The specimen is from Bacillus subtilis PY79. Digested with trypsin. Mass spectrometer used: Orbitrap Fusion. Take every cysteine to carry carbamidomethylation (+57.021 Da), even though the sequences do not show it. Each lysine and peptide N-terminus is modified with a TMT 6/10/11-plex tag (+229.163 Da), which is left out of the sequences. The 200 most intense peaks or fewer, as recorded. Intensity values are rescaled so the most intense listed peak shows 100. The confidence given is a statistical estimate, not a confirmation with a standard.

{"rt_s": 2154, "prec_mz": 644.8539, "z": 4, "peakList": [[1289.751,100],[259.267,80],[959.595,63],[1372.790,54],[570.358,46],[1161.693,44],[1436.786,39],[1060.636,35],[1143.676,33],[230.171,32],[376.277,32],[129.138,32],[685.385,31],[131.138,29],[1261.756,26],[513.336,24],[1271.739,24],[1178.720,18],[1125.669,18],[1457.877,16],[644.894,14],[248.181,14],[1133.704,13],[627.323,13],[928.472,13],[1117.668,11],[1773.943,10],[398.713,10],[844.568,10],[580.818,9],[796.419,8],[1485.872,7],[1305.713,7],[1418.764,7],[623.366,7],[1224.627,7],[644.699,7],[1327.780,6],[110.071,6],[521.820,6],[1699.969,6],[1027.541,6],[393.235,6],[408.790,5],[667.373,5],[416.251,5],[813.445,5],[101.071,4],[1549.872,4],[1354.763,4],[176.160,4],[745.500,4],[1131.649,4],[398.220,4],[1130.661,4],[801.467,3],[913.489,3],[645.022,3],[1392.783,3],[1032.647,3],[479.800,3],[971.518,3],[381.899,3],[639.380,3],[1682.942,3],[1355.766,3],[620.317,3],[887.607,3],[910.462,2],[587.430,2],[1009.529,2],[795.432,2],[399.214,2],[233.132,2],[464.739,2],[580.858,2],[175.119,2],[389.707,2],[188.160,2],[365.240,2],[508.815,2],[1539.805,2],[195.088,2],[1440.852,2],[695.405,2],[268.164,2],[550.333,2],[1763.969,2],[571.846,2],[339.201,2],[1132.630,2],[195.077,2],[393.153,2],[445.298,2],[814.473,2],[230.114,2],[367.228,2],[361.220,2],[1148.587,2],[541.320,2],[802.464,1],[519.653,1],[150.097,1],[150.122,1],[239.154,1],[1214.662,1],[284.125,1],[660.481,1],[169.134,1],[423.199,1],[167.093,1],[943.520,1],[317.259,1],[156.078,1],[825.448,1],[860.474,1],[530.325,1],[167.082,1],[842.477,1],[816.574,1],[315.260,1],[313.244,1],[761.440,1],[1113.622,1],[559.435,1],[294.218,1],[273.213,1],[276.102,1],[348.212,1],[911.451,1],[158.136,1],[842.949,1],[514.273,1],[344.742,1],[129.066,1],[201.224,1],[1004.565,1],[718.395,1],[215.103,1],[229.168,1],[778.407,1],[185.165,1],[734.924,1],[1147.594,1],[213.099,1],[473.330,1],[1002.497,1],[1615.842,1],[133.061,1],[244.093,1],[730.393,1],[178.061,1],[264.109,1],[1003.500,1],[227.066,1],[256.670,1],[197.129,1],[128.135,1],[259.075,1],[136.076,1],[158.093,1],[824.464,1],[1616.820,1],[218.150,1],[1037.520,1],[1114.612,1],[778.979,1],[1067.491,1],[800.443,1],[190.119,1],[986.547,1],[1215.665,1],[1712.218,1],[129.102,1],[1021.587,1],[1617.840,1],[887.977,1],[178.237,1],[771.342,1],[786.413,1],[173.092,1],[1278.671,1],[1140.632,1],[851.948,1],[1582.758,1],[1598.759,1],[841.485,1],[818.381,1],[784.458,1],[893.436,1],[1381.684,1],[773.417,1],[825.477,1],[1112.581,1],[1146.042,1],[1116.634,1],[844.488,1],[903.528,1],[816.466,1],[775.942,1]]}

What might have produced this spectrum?
KTGVDTTQM[+15.9949]IVDQDGHK, firm, 99%

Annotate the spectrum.
b8 (1289.75) | b5 (959.60) | b9-CH4SO (1372.79) | y3 (570.36) | b7 (1161.69) | b9 (1436.79) | b6 (1060.64) | b7-H2O (1143.68) | cleaved tag (230.17) | y1 (376.28) | reporter ion (129.14) | y4 (685.39) | reporter ion (131.14) | a8 (1261.76) | y2 (513.34) | b8-H2O (1271.74) | a7 (1133.70) | y6 (928.47) | y5-NH3²⁺ (398.71) | b4 (844.57) | y5-NH3 (796.42) | b10-CH4SO (1485.87) | b9-H2O (1418.76) | imm(H) (110.07) | b6-H2O²⁺ (521.82) | b12-CH4SO (1699.97) | y7 (1027.54) | y4-H2O (667.37) | y5 (813.45) | imm(Q) (101.07) | b10 (1549.87) | b3 (745.50) | y5-H2O²⁺ (398.22) | a6 (1032.65) | y6-H2O (910.46) | b1 (587.43) | y7-H2O (1009.53) | y5-H2O (795.43) | y5-NH3²⁺ iso1 (399.21) | y6²⁺ (464.74) | internal GH (195.09) | b12 (1763.97) | internal TQ (230.11) | a2 (660.48) | internal GH-CO (167.09) | a4 (816.57) | a1 (559.44) | b1²⁺ (294.22) | internal QM[+15.9949] (276.10) | y6-NH3 (911.45) | y7²⁺ (514.27) | b2²⁺ (344.74) | internal VD (215.10) | internal DQ (244.09) | reporter ion (128.14) | y8 (1140.63) | b11-NH3²⁺ (816.47)